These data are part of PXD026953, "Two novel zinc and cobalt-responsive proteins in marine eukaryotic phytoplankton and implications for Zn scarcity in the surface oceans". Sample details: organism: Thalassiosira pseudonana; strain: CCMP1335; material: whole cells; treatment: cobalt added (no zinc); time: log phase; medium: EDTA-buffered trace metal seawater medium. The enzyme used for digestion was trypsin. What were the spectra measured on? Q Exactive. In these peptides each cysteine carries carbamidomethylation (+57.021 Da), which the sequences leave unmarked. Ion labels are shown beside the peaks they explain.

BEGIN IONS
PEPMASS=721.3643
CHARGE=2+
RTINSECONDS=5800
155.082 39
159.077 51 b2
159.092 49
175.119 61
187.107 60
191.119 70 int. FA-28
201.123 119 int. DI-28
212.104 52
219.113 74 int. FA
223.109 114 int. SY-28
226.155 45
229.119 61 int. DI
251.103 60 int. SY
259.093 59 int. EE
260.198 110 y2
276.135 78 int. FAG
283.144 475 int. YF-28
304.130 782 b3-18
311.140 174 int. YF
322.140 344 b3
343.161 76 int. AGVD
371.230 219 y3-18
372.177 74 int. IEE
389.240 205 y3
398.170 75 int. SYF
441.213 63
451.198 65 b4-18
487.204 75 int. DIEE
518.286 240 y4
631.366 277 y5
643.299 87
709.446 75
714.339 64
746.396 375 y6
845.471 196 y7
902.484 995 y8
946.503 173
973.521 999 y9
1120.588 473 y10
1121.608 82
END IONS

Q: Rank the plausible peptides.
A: ASYFAGVDIEELK, almost certain, 99%